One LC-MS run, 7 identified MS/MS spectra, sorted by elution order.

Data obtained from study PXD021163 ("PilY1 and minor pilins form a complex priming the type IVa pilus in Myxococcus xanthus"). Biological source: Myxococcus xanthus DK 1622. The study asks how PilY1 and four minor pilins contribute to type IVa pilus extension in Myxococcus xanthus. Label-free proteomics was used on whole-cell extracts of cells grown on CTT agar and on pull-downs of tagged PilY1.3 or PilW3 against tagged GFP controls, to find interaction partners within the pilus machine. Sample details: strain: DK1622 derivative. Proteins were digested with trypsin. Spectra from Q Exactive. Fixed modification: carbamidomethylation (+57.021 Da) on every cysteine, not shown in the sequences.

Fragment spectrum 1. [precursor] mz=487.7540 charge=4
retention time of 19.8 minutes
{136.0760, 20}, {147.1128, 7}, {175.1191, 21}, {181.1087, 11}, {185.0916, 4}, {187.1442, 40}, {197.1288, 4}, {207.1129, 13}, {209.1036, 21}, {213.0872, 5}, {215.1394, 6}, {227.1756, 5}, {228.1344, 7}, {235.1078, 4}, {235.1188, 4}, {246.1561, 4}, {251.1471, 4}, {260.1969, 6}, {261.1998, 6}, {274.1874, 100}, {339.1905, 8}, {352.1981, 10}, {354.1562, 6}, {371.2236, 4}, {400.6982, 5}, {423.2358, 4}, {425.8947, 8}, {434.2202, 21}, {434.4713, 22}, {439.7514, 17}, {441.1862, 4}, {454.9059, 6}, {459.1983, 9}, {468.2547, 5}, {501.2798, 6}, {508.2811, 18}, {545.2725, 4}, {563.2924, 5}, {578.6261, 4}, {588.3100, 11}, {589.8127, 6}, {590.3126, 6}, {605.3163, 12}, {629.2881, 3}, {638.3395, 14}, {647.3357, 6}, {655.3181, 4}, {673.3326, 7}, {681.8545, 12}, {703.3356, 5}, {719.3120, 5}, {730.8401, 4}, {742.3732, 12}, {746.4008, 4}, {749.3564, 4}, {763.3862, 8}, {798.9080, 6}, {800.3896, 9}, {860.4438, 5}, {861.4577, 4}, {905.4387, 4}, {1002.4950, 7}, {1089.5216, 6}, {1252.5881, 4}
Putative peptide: TLHAYSPYHHVRPDVR
Est. probability: 99%
Other contenders: n/a
Calculated mass: 1946.9864 Da; Precursor mass error: +0.3 ppm; Intensity explained: 72%; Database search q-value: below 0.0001
Annotation: 136.08 -> Imm-Y, 175.12 -> y1, 181.11 -> HA-CO internal, 185.09 -> SP internal, 187.14 -> a2, 197.13 -> b2-H2O, 207.11 -> AY-CO internal, 209.10 -> HA internal, 213.09 -> PD internal, 215.14 -> b2, 235.11 -> AY internal, 274.19 -> y2, 339.19 -> y8+++, 352.20 -> b3, 371.22 -> y6++, 423.24 -> b4, 425.89 -> y10+++, 434.22 -> y14++++, 434.47 -> y14++++ iso1, 439.75 -> y7++, 454.91 -> y11+++, 459.20 -> HAYS internal, 468.25 -> y4-H2O, 508.28 -> y8++, 578.63 -> y14+++, 589.81 -> y9++, 590.31 -> y9++ iso1, 638.34 -> y10++, 655.32 -> b6-H2O, 673.33 -> b6, 681.85 -> y11++, 763.39 -> y12++, 798.91 -> y13++
Further peaks fit a co-eluting peptide: HPSLQTPDSPTQR [z=3] - 235.12 -> b2, 501.28 -> y4, 563.29 -> b5, 588.31 -> y5, 703.34 -> y6, 800.39 -> y7

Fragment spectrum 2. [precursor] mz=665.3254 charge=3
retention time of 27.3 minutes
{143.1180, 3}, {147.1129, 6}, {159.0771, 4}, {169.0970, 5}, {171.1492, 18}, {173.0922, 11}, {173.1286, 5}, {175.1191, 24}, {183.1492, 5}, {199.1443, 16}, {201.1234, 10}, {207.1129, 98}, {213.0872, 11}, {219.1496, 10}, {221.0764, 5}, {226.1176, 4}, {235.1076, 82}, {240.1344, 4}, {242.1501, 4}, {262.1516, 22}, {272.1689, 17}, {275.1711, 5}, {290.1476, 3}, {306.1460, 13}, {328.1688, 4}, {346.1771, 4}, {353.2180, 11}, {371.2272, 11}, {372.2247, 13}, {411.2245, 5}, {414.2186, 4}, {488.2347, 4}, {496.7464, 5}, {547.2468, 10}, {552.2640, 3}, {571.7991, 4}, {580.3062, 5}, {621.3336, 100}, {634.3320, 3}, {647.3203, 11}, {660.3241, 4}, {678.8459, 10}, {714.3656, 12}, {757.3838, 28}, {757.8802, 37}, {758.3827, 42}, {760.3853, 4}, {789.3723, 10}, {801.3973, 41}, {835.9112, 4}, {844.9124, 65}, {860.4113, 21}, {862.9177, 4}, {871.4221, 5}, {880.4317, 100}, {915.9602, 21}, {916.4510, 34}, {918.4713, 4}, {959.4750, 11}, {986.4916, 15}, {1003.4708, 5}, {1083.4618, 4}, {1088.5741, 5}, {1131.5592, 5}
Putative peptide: YAASSSADVRPQLQEESR
Est. probability: 99%
Other contenders: n/a
Calculated mass: 1992.9501 Da; Precursor mass error: +2.1 ppm; Intensity explained: 64%; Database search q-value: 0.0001
Annotation: 159.08 -> AS internal, 175.12 -> y1, 207.11 -> a2, 226.12 -> PQ internal, 235.11 -> b2, 242.15 -> QL internal, 262.15 -> y2, 306.15 -> b3, 571.80 -> y9++, 621.33 -> y10++, 678.85 -> y11++, 714.37 -> y12++, 757.88 -> y13++, 758.38 -> y13++ iso1, 801.40 -> y14++, 835.91 -> y15-H2O++, 844.91 -> y15++, 871.42 -> y7-H2O, 880.43 -> y16++, 986.49 -> y8

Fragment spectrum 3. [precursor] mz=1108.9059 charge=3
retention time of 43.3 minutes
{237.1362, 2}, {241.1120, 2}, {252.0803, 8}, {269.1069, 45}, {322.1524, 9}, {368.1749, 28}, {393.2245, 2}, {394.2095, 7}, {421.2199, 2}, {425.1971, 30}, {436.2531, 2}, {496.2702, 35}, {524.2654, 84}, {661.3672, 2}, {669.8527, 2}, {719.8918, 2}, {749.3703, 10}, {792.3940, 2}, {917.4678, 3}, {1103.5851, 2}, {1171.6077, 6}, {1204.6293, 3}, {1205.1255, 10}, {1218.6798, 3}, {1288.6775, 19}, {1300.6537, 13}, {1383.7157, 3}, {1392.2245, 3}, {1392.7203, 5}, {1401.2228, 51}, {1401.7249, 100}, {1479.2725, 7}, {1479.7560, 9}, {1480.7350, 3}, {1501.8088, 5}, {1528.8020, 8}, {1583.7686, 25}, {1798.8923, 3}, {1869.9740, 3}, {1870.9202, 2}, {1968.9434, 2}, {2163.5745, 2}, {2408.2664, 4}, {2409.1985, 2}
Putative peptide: MHVGVPQPAPAVATVASKPADEPSRPAATGSEAK
Est. probability: 90%
Other contenders: n/a
Calculated mass: 3323.6932 Da; Precursor mass error: +0.8 ppm; Intensity explained: 88%; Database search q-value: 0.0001
Annotation: 237.14 -> HV internal, 241.11 -> a2, 269.11 -> b2, 368.17 -> b3, 393.22 -> HVGV internal, 394.21 -> PQPA internal, 425.20 -> b4, 436.25 -> PAPAV internal, 496.27 -> a5, 524.27 -> b5, 669.85 -> b14-H2O++, 749.37 -> b7, 792.39 -> y16++, 917.47 -> b9, 1171.61 -> y12, 1204.63 -> y25++, 1288.68 -> y27++, 1300.65 -> y13, 1392.22 -> y29-H2O++, 1392.72 -> y29-NH3++, 1401.22 -> y29++, 1401.72 -> y29++ iso1, 1479.27 -> y31++, 1528.80 -> y32++, 1583.77 -> y16, 1798.89 -> y18, 2408.27 -> y25

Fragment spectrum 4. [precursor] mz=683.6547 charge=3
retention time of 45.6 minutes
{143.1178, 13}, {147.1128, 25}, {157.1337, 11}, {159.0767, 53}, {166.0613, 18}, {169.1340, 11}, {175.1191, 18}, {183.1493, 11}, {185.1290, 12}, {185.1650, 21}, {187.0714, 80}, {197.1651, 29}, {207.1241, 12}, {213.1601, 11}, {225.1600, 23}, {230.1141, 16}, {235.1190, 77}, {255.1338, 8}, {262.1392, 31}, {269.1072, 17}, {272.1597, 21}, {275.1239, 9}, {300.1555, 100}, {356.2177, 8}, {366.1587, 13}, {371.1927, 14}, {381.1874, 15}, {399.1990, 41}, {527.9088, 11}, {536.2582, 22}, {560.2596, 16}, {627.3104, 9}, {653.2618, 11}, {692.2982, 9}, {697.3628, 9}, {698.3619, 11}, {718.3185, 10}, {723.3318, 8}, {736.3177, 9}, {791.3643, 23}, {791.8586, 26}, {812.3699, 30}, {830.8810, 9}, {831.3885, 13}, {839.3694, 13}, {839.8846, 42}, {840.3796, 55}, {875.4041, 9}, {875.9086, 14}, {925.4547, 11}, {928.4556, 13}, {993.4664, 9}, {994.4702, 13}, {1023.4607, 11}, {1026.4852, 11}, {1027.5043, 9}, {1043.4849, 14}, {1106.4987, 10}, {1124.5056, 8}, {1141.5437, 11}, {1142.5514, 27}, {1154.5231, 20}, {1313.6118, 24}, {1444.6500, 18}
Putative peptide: DALAPHMSAETLEFHHDK
Est. probability: 99%
Other contenders: n/a
Calculated mass: 2047.9422 Da; Precursor mass error: +0.0 ppm; Intensity explained: 65%; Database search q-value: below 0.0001
Annotation: 147.11 -> y1, 157.13 -> AL-CO internal, 159.08 -> a2, 185.13 -> AL internal, 187.07 -> b2, 207.12 -> PH-CO internal, 235.12 -> PH internal, 262.14 -> y2, 269.11 -> HM internal, 272.16 -> a3, 275.12 -> HH internal, 300.16 -> b3, 366.16 -> PHM internal, 371.19 -> b4, 381.19 -> y3-H2O, 399.20 -> y3, 536.26 -> y4, 791.36 -> y13++, 812.37 -> y6, 830.88 -> y14-H2O++, 831.39 -> y14-H2O++ iso1, 839.88 -> y14++, 840.38 -> y14++ iso1, 875.40 -> y15++, 875.91 -> y15++ iso1, 925.45 -> y7, 1023.46 -> b10, 1106.50 -> b11-H2O, 1124.51 -> b11, 1313.61 -> y11, 1444.65 -> y12

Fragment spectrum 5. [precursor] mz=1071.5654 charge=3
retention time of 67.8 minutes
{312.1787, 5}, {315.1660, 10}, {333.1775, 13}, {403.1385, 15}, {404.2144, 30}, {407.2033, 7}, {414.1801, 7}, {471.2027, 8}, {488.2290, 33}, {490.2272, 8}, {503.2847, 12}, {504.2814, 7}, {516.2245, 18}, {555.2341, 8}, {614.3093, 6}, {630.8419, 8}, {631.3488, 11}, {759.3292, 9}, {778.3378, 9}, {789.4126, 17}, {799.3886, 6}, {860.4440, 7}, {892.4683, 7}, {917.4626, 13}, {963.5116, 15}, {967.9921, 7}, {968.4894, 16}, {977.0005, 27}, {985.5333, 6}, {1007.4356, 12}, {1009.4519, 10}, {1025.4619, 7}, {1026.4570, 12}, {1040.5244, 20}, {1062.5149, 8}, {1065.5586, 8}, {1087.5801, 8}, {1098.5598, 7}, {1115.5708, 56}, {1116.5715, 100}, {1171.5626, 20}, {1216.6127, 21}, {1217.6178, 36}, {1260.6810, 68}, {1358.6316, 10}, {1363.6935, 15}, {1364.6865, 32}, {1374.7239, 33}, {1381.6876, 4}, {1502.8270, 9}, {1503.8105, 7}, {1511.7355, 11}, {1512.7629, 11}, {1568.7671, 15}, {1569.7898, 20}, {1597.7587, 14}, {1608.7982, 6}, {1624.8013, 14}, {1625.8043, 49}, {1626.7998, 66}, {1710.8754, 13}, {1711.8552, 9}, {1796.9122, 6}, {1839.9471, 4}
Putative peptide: MENRPLALDMPLSELKNPSIATQHTLHR
Est. probability: 90%
Other contenders: n/a
Calculated mass: 3211.6594 Da; Precursor mass error: +4.7 ppm; Intensity explained: 40%; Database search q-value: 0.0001
Annotation: 312.18 -> y2, 630.84 -> y11++, 631.35 -> y11++ iso1, 799.39 -> b14++, 892.47 -> y7, 963.51 -> y8, 967.99 -> b17-H2O++, 968.49 -> b17-NH3++, 977.00 -> b17++, 1040.52 -> b9, 1065.56 -> precursor-H2O+++, 1116.57 -> b20-H2O++, 1171.56 -> b10, 1260.68 -> y11, 1363.69 -> b12-H2O, 1364.69 -> b12-NH3, 1374.72 -> y12, 1381.69 -> b12, 1502.83 -> y13, 1597.76 -> b14, 1710.88 -> b15
Further peaks fit a co-eluting peptide: AGGCGIGGFFTPTGAGTQVAEGK [z=2] - 333.18 -> y3, 403.14 -> b5, 404.21 -> y4, 503.28 -> y5, 516.22 -> b6, 789.41 -> y8, 860.44 -> y9, 917.46 -> y10, 1115.57 -> y12, 1216.61 -> y13, 1624.80 -> y17

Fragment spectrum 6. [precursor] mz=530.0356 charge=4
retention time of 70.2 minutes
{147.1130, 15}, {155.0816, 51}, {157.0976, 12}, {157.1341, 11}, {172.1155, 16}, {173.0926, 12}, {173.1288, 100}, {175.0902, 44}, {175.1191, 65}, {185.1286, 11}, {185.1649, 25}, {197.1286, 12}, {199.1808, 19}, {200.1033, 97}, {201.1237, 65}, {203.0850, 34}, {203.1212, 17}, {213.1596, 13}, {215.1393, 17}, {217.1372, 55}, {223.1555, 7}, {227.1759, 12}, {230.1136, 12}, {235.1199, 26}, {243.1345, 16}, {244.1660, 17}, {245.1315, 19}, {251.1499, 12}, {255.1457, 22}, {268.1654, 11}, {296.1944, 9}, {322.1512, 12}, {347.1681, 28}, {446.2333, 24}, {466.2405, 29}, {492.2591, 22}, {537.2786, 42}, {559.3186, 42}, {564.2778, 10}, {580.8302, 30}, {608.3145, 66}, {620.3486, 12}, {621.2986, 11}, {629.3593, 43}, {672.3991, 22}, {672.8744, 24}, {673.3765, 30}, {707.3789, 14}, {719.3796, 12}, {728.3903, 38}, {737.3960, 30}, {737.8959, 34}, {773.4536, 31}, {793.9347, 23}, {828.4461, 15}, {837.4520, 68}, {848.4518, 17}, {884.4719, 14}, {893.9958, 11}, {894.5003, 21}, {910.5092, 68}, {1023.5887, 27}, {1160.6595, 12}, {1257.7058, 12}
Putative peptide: GAAMLSLESPHIHTLLVGDR
Est. probability: 99%
Other contenders: n/a
Calculated mass: 2116.1099 Da; Precursor mass error: +1.6 ppm; Intensity explained: 75%; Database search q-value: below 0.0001
Annotation: 157.10 -> VG internal, 173.13 -> LS-CO internal, 175.09 -> AM-CO internal, 175.12 -> y1, 185.16 -> LV-CO internal, 197.13 -> TL-H2O internal, 199.18 -> LL-CO internal, 200.10 -> b3, 201.12 -> LS internal, 203.09 -> AM internal, 213.16 -> LV internal, 215.14 -> TL internal, 217.14 -> ML-CO internal, 223.16 -> HI-CO internal, 227.18 -> LL internal, 235.12 -> PH internal, 243.13 -> LE internal, 245.13 -> ML internal, 251.15 -> HI internal, 322.15 -> SPH internal, 347.17 -> y3, 446.23 -> y4, 559.32 -> y5, 580.83 -> y10++, 620.35 -> y11-H2O++, 629.36 -> y11++, 672.40 -> y6, 672.87 -> y12++, 673.38 -> y12++ iso1, 728.39 -> y13-H2O++, 737.40 -> y13++, 737.90 -> y13++ iso1, 773.45 -> y7, 793.93 -> y14++, 828.45 -> y15-H2O++, 837.45 -> y15++, 894.00 -> y16++, 894.50 -> y16++ iso1, 910.51 -> y8, 1023.59 -> y9, 1160.66 -> y10, 1257.71 -> y11

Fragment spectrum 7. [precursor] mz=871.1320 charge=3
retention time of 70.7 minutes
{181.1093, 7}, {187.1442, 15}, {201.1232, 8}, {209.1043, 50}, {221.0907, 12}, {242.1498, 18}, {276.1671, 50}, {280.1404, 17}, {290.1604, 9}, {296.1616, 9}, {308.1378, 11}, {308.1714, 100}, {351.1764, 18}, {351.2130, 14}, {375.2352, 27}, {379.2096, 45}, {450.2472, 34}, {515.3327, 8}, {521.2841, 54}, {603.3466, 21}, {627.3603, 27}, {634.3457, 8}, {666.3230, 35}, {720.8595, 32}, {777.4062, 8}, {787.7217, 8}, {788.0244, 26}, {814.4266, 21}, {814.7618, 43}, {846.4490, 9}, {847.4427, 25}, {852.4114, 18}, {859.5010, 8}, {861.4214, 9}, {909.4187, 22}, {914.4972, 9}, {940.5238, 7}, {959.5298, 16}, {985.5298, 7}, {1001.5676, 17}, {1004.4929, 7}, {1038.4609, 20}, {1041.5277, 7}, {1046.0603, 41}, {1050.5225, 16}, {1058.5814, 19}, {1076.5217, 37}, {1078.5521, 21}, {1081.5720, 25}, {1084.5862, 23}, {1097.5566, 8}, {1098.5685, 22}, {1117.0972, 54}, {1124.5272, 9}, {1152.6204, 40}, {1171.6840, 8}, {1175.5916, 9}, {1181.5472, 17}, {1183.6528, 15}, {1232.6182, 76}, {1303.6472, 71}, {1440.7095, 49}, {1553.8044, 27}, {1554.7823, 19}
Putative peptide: VAHAAAPDLLVLHAGVTQEDLDVTR
Est. probability: 99%
Other contenders: n/a
Calculated mass: 2610.3766 Da; Precursor mass error: -0.9 ppm; Intensity explained: 67%; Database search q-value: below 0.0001
Annotation: 181.11 -> AH-CO internal, 201.12 -> VT internal, 209.10 -> AH internal, 276.17 -> y2, 280.14 -> AHA internal, 290.16 -> b3-H2O, 308.17 -> b3, 351.18 -> y6-NH3++, 351.21 -> a4, 375.24 -> y3, 379.21 -> b4, 450.25 -> b5, 521.28 -> b6, 603.35 -> y5, 720.86 -> y13++, 777.41 -> y14++, 814.43 -> y23+++, 814.76 -> y23+++ iso1, 846.45 -> b9, 959.53 -> b10, 1046.06 -> y19++, 1076.52 -> y9, 1081.57 -> y20++, 1117.10 -> y21++, 1152.62 -> y22++, 1171.68 -> b12, 1175.59 -> y10, 1232.62 -> y11, 1303.65 -> y12, 1440.71 -> y13, 1553.80 -> y14